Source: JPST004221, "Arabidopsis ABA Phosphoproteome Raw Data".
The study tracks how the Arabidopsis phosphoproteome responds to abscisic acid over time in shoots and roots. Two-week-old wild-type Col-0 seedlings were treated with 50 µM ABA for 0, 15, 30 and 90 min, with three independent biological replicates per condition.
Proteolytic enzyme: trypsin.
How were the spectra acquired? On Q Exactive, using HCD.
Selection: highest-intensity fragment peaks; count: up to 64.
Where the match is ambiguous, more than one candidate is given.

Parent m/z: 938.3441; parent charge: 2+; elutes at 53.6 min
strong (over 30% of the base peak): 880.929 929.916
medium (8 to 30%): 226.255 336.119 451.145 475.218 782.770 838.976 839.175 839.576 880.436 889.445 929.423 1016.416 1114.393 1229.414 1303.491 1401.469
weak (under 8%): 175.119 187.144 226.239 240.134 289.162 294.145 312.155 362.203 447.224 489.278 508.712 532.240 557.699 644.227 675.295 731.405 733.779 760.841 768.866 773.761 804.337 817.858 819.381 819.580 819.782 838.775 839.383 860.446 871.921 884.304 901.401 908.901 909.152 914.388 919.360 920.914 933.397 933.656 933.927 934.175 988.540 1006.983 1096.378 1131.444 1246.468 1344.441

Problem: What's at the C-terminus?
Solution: That is lysine (K).

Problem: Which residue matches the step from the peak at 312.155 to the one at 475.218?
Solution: Spacing 163.063 -> tyrosine (Y), residue mass 163.063.

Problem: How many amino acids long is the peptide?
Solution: Length: 17 residues.

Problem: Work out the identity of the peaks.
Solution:
m/z 362.203: y4+
m/z 644.227: y6+
m/z 1114.393: y10+
m/z 557.699: y10++
m/z 1229.414: y11+
m/z 1344.441: y12+
m/z 1401.469: y13+
m/z 782.770: y14++
m/z 312.155: b3+
m/z 475.218: b4+
m/z 532.240: b5+
m/z 675.295: y7-H3PO4+
m/z 804.337: y8-H3PO4+
m/z 884.304: y8-H2O+
m/z 919.360: y9-H3PO4+
m/z 1016.416: y10-H3PO4+
m/z 1096.378: y10-H2O+
m/z 508.712: y10-H3PO4++
m/z 1131.444: y11-H3PO4+
m/z 1246.468: y12-H3PO4+
m/z 1303.491: y13-H3PO4+
m/z 733.779: y14-H3PO4++
m/z 773.761: y14-H2O++
m/z 294.145: b3-H2O+
m/z 447.224: a4+
m/z 336.119: int YGD
m/z 451.145: int YGDD

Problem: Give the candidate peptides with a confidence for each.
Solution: (-17.03)-QSIYGDDPDEES(+79.97)DSGAK
Estimated confidence: strong

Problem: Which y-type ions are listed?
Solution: y4, y6, y10, y11, y12, y13 and y14.

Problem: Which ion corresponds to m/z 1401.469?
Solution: That peak, m/z 1401.469, is y13+: the last 13 residues (GDDPDEESDSGAK), charge 1+.

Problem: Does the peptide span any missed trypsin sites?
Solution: There are none.

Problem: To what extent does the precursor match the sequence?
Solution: Calculation gives m/z 938.3438, hence an error of +0.3 ppm.